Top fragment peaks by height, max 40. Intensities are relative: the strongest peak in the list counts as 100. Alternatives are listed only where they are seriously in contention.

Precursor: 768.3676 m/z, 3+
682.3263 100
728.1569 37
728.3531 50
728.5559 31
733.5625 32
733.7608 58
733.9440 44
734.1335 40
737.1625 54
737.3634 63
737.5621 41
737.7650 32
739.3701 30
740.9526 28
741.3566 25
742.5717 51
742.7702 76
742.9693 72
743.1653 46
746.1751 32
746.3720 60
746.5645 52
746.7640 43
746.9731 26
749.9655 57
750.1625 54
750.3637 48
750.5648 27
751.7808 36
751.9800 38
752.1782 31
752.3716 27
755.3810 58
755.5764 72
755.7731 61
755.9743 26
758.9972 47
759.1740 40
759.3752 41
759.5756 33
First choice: GYLGPPHQGPPM[+15.9949]HHVPGHESR - low
Measured neutral mass: 2302.081 Da
Fragment annotation:
682.3263 100 y6
728.1569 37 unassigned
728.3531 50 unassigned
728.5559 31 unassigned
733.5625 32 unassigned
733.7608 58 unassigned
733.9440 44 unassigned
734.1335 40 unassigned
737.1625 54 unassigned
737.3634 63 unassigned
737.5621 41 unassigned
737.7650 32 unassigned
739.3701 30 unassigned
740.9526 28 unassigned
741.3566 25 unassigned
742.5717 51 unassigned
742.7702 76 unassigned
742.9693 72 unassigned
743.1653 46 unassigned
746.1751 32 unassigned
746.3720 60 unassigned
746.5645 52 unassigned
746.7640 43 unassigned
746.9731 26 unassigned
749.9655 57 unassigned
750.1625 54 unassigned
750.3637 48 unassigned
750.5648 27 unassigned
751.7808 36 unassigned
751.9800 38 unassigned
752.1782 31 unassigned
752.3716 27 unassigned
755.3810 58 unassigned
755.5764 72 unassigned
755.7731 61 unassigned
755.9743 26 unassigned
758.9972 47 unassigned
759.1740 40 unassigned
759.3752 41 unassigned
759.5756 33 unassigned

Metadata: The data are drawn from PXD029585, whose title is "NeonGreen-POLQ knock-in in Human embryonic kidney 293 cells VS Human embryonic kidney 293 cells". Species: Homo sapiens. Pull-down of endogenously NeonGreen-tagged DNA polymerase theta (Polθ) from nuclear extracts of HEK-293T knock-in cells to identify its binding partners, compared with the same beads incubated in extracts of untagged parental HEK cells. The study addresses how Polθ repairs DNA double-strand breaks in mitosis and interacts with homologous recombination proteins; three independent experiments were analysed. Nuclear extracts (5 mg) immunoprecipitated with mNeonGreen-Trap magnetic agarose beads, on-bead trypsin/LysC digestion, C18 StageTip desalting; label-free nanoLC-MS/MS on Orbitrap Exploris 480. The sample: strain: HEK-293T; material: nuclear extract; extract: mNeonGreen-Trap immunoprecipitation. enzyme=trypsin. Note that the data were acquired on Orbitrap Exploris 480 with HCD fragmentation.